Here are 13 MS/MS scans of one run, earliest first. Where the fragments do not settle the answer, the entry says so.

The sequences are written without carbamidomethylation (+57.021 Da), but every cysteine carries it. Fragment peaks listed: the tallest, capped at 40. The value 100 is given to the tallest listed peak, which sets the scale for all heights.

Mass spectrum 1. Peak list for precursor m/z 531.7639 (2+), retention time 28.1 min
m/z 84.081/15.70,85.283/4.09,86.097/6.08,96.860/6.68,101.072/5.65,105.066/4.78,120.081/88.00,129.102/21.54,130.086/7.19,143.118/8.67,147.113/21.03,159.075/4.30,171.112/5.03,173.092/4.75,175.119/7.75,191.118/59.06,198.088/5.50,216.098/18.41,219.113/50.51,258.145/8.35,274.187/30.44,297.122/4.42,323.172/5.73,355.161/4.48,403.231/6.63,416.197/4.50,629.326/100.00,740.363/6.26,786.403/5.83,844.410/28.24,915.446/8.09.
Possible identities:
* FASQPEQQK 99%
Peaks accounted for:
| m/z | ion |
|---|---|
| 147.11 | y1 |
| 403.23 | y3 |
| 629.33 | y5 |
| 844.41 | y7 |
| 915.45 | y8 |
| 219.11 | b2 |
| 129.10 | y1-H2O |
| 130.09 | y1-NH3 |
| 258.15 | y2-NH3 |
| 740.36 | y6-NH3 |
| 416.20 | b4-H2O |
| 191.12 | a2 |
| 159.08 | internal AS |
| 198.09 | internal SQ-H2O |
| 216.10 | internal SQ |
| 355.16 | internal QPE |
| 84.08 | Imm-K-NH3 |
| 101.07 | Imm-Q |
| 120.08 | Imm-F |

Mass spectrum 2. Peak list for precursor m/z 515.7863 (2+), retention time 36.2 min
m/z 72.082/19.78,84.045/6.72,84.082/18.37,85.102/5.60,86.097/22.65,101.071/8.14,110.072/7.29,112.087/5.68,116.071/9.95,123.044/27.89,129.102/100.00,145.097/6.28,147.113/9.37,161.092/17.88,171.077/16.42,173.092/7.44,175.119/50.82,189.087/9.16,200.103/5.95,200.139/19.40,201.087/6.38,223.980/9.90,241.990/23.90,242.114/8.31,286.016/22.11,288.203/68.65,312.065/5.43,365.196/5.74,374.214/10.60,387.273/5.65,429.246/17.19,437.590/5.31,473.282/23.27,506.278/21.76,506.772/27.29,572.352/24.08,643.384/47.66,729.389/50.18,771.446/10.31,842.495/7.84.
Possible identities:
* STAQAVVAQR 99%
Peaks accounted for:
| m/z | ion |
|---|---|
| 175.12 | y1 |
| 374.21 | y3 |
| 473.28 | y4 |
| 572.35 | y5 |
| 643.38 | y6 |
| 771.45 | y7 |
| 189.09 | b2 |
| 171.08 | b2-H2O |
| 242.11 | b3-H2O |
| 161.09 | a2 |
| 72.08 | Imm-V |
| 84.05 | Imm-Q-NH3 |
| 101.07 | Imm-Q |
| 112.09 | Imm-R-NH3 |

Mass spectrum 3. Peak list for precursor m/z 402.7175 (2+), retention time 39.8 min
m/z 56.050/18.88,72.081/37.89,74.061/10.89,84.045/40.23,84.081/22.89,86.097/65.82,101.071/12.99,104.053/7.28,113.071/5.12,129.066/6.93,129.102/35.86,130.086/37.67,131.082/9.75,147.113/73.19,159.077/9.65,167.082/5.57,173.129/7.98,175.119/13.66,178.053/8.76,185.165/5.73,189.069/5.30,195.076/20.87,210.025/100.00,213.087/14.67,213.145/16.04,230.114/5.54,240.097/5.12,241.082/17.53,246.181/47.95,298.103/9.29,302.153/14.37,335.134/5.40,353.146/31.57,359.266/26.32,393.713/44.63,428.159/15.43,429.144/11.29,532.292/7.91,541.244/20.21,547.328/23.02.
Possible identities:
* QEGMIVK 99%
Peaks accounted for:
| m/z | ion |
|---|---|
| 147.11 | y1 |
| 246.18 | y2 |
| 359.27 | y3 |
| 547.33 | y5 |
| 129.10 | y1-H2O |
| 130.09 | y1-NH3 |
| 240.10 | b2-H2O |
| 241.08 | b2-NH3 |
| 298.10 | b3-NH3 |
| 428.16 | b4-H2O |
| 429.14 | b4-NH3 |
| 541.24 | b5-H2O |
| 101.07 | a1 |
| 230.11 | a2 |
| 393.71 | precursor-H2O++ |
| 189.07 | internal GM |
| 302.15 | internal GMI |
| 72.08 | Imm-V |
| 84.05 | Imm-E-H2O |
| 84.08 | Imm-K-NH3 |
| 86.10 | Imm-L/I |
| 104.05 | Imm-M |

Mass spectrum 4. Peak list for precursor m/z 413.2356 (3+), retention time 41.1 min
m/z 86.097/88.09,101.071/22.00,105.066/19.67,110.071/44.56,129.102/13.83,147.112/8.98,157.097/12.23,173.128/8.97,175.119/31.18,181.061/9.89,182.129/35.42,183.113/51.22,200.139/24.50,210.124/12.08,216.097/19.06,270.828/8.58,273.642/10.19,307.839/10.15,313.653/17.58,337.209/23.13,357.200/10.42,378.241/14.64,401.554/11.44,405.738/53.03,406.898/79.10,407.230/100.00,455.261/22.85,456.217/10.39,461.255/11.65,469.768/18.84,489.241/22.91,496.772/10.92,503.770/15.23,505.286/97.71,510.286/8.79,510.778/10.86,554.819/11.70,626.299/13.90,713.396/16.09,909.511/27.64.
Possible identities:
* QVAQHASALRR picked at isotope +1 80%
Peaks accounted for:
| m/z | ion |
|---|---|
| 175.12 | y1 |
| 337.21 | y6++ |
| 405.74 | y7++ |
| 469.77 | y8++ |
| 505.29 | y9++ |
| 554.82 | y10++ |
| 461.26 | y8-NH3++ |
| 496.77 | y9-NH3++ |
| 210.12 | b2-H2O |
| 273.64 | b5-H2O++ |
| 101.07 | a1 |
| 200.14 | a2 |
| 406.90 | precursor-H2O+++ |
| 407.23 | precursor-NH3+++ |
| 86.10 | Imm-L/I |
| 110.07 | Imm-H |

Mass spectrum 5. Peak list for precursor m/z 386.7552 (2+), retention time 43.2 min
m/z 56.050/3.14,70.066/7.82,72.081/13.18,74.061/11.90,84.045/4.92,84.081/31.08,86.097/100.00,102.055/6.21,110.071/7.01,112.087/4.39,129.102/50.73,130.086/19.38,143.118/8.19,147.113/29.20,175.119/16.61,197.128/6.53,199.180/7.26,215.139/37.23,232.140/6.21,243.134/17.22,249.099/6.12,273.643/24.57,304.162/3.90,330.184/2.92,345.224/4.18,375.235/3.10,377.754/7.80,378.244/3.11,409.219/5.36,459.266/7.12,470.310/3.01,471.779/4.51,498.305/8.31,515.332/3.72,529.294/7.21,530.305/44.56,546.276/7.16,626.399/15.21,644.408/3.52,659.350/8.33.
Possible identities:
* KLKGQAK 40%
Peaks accounted for:
| m/z | ion |
|---|---|
| 147.11 | y1 |
| 644.41 | y6 |
| 626.40 | b6 |
| 129.10 | y1-H2O |
| 130.09 | y1-NH3 |
| 377.75 | precursor-H2O++ |
| 378.24 | precursor-NH3++ |
| 84.05 | Imm-Q-NH3 |
| 84.08 | Imm-K-NH3 |
| 86.10 | Imm-L/I |
Probable second peptide in the scan: LEANLGR, charge 2, m/z 386.72; its peaks: y1 175.12, y2 232.14, b2 243.13, y3 345.22, y4 459.27, y5 530.31, y6 659.35

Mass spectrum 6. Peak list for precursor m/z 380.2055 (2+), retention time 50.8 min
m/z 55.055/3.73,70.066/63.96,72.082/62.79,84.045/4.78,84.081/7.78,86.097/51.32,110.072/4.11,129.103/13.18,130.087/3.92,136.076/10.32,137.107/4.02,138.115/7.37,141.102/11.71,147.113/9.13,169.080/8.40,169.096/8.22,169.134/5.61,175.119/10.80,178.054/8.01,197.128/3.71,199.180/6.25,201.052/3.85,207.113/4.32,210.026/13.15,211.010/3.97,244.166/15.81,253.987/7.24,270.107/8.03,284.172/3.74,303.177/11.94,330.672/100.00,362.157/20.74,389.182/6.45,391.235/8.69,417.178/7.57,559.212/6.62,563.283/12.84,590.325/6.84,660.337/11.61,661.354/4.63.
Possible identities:
* VPGDFPK 99%
Peaks accounted for:
| m/z | ion |
|---|---|
| 147.11 | y1 |
| 244.17 | y2 |
| 391.24 | y3 |
| 563.28 | y5 |
| 660.34 | y6 |
| 330.67 | y6++ |
| 197.13 | b2 |
| 129.10 | y1-H2O |
| 130.09 | y1-NH3 |
| 169.13 | a2 |
| 270.11 | internal PGD |
| 417.18 | internal PGDF |
| 70.07 | Imm-P |
| 72.08 | Imm-V |
| 84.08 | Imm-K-NH3 |

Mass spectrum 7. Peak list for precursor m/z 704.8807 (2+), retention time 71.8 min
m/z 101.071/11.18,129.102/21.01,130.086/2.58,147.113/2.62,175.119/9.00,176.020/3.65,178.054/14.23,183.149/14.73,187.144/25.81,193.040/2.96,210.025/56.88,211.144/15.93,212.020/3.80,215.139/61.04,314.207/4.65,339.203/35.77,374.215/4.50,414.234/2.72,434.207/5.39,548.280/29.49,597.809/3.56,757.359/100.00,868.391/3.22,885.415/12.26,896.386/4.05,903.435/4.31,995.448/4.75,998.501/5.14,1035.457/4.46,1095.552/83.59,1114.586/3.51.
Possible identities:
* TLVPLQPGNDAQR 99%
Peaks accounted for:
| m/z | ion |
|---|---|
| 175.12 | y1 |
| 374.22 | y3 |
| 757.36 | y7 |
| 885.42 | y8 |
| 998.50 | y9 |
| 1095.55 | y10 |
| 548.28 | y10++ |
| 597.81 | y11++ |
| 215.14 | b2 |
| 314.21 | b3 |
| 868.39 | y8-NH3 |
| 434.21 | y8-H2O++ |
| 187.14 | a2 |
| 183.15 | internal PL-CO |
| 211.14 | internal PL |
| 339.20 | internal PLQ |
| 101.07 | Imm-Q |

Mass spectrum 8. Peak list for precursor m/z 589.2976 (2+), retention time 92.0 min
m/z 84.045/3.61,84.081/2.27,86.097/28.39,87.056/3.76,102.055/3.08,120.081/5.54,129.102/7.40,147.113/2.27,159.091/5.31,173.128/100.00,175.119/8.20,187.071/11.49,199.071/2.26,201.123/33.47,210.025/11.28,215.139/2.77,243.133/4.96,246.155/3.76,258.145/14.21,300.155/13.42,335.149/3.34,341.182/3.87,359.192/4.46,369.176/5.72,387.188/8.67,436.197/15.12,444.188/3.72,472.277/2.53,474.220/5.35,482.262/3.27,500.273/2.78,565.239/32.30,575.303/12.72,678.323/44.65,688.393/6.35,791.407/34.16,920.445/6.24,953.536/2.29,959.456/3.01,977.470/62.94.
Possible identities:
* SLGELLETCR 99%
Peaks accounted for:
| m/z | ion |
|---|---|
| 175.12 | y1 |
| 335.15 | y2 |
| 436.20 | y3 |
| 565.24 | y4 |
| 678.32 | y5 |
| 791.41 | y6 |
| 920.45 | y7 |
| 977.47 | y8 |
| 201.12 | b2 |
| 258.15 | b3 |
| 387.19 | b4 |
| 500.27 | b5 |
| 959.46 | y8-H2O |
| 369.18 | b4-H2O |
| 482.26 | b5-H2O |
| 173.13 | a2 |
| 359.19 | a4 |
| 472.28 | a5 |
| 187.07 | internal GE |
| 215.14 | internal EL-CO |
| 243.13 | internal EL |
| 300.16 | internal LGE |
| 84.05 | Imm-E-H2O |
| 86.10 | Imm-L/I |
| 102.06 | Imm-E |

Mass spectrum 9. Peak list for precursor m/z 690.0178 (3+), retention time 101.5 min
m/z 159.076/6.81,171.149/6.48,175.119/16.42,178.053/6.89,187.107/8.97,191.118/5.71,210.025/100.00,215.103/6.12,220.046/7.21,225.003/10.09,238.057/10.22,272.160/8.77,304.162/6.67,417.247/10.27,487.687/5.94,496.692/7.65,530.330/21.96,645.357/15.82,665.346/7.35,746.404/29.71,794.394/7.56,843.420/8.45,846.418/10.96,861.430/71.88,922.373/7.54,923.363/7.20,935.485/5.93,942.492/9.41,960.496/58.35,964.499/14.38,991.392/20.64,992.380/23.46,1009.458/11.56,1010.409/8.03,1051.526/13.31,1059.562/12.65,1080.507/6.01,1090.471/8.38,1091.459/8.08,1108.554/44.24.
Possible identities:
* FAISAIGISAQHQPDDLER 60%
Peaks accounted for:
| m/z | ion |
|---|---|
| 175.12 | y1 |
| 304.16 | y2 |
| 417.25 | y3 |
| 1009.46 | y8 |
| 1059.56 | b11 |
| 191.12 | a2 |
Probable second peptide in the scan: EYHNTNYSVVDTDLIER, charge 3, m/z 689.99; its peaks: y4 530.33, y5 645.36, y6 746.40, y7 861.43, b7 922.37, y8 960.50

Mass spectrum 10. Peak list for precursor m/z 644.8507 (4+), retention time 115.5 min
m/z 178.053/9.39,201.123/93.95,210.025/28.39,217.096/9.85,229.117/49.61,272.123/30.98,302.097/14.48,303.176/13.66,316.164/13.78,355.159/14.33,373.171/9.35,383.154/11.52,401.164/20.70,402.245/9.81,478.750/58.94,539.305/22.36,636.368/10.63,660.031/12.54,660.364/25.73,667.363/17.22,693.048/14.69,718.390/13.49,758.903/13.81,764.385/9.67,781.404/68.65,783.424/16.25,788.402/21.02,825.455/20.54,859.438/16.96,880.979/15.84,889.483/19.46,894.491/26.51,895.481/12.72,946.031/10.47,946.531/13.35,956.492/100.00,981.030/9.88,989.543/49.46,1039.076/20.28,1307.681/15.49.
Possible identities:
* VEGDVVSLQTLKDANLINQHVQR 99%
Peaks accounted for:
| m/z | ion |
|---|---|
| 303.18 | y2 |
| 402.25 | y3 |
| 539.31 | y4 |
| 667.36 | y5 |
| 781.40 | y6 |
| 894.49 | y7 |
| 1307.68 | y11 |
| 718.39 | y12++ |
| 825.46 | y14++ |
| 889.48 | y15++ |
| 946.03 | y16++ |
| 989.54 | y17++ |
| 660.03 | y17+++ |
| 1039.08 | y18++ |
| 693.05 | y18+++ |
| 783.42 | y21+++ |
| 229.12 | b2 |
| 401.16 | b4 |
| 764.39 | y6-NH3 |
| 880.98 | y15-NH3++ |
| 981.03 | y17-NH3++ |
| 383.15 | b4-H2O |
| 201.12 | a2 |
| 373.17 | a4 |
| 272.12 | internal GDV |
| 302.10 | internal EGD |
| 660.36 | y17+++ iso1 |
| 946.53 | y16++ iso1 |

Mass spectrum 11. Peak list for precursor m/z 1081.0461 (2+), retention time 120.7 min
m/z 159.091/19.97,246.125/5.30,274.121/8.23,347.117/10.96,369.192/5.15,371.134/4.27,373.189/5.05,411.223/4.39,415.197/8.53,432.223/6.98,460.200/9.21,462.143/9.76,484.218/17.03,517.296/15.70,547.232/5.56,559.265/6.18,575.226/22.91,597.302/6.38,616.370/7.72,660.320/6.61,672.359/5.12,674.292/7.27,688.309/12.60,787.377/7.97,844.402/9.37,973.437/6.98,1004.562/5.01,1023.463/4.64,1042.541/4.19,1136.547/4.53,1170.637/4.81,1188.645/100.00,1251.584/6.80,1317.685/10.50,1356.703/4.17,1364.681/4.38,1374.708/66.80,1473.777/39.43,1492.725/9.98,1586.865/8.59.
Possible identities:
* LDWCIVGEPSSTSLVGDVVK 90%
Peaks accounted for:
| m/z | ion |
|---|---|
| 517.30 | y5 |
| 616.37 | y6 |
| 1004.56 | y10 |
| 1188.65 | y12 |
| 1317.69 | y13 |
| 1374.71 | y14 |
| 1473.78 | y15 |
| 1586.87 | y16 |
| 415.20 | b3 |
| 575.23 | b4 |
| 688.31 | b5 |
| 787.38 | b6 |
| 844.40 | b7 |
| 973.44 | b8 |
| 1170.64 | y12-H2O |
| 1356.70 | y14-H2O |
| 547.23 | a4 |
| 660.32 | a5 |
| 246.13 | internal CI-CO |
| 274.12 | internal CI |
| 347.12 | internal WC |
| 373.19 | internal CIV |
| 460.20 | internal WCI |
| 462.14 | internal DWC |
| 559.27 | internal WCIV |
| 159.09 | Imm-W |

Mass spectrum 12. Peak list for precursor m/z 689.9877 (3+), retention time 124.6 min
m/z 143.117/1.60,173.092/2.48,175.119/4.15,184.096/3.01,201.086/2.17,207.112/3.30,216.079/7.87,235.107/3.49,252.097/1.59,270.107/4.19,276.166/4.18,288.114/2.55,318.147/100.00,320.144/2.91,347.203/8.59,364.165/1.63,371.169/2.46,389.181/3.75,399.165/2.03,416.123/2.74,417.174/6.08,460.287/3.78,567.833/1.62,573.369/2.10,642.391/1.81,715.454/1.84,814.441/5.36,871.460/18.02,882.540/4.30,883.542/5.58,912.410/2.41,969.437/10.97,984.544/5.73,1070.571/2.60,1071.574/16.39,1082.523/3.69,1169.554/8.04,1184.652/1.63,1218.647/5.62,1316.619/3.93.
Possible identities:
* AVAAYQDKHSFMDHYER 60%
Peaks accounted for:
| m/z | ion |
|---|---|
| 175.12 | y1 |
| 143.12 | a2 |

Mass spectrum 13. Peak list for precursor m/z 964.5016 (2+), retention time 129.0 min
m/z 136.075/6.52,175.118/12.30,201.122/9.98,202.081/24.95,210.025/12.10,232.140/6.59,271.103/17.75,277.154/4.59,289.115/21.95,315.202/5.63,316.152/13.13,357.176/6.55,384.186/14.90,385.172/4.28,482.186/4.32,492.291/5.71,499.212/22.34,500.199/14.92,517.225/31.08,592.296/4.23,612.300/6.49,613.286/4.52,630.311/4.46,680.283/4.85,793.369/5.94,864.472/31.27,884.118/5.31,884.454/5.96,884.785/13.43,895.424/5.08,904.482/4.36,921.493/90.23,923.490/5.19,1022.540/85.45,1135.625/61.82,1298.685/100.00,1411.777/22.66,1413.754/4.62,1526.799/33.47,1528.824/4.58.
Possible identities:
* SNSLDIYLTGPFQFLGR 99%
Peaks accounted for:
| m/z | ion |
|---|---|
| 175.12 | y1 |
| 232.14 | y2 |
| 492.29 | y4 |
| 864.47 | y7 |
| 921.49 | y8 |
| 1022.54 | y9 |
| 1135.63 | y10 |
| 1298.69 | y11 |
| 1411.78 | y12 |
| 1526.80 | y13 |
| 202.08 | b2 |
| 289.12 | b3 |
| 517.23 | b5 |
| 630.31 | b6 |
| 793.37 | b7 |
| 271.10 | b3-H2O |
| 384.19 | b4-H2O |
| 385.17 | b4-NH3 |
| 499.21 | b5-H2O |
| 500.20 | b5-NH3 |
| 612.30 | b6-H2O |
| 613.29 | b6-NH3 |
| 201.12 | internal SL |
| 277.15 | internal IY |
| 316.15 | internal SLD |
| 136.08 | Imm-Y |

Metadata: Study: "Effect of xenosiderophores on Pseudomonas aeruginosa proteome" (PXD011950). Sample: Pseudomonas aeruginosa PAO1. Sample details: strain: PAO1; material: cell lysate; medium: iron-starvation medium. The peptides come from proteins digested with trypsin. Measurements were performed with Q Exactive as the instrument.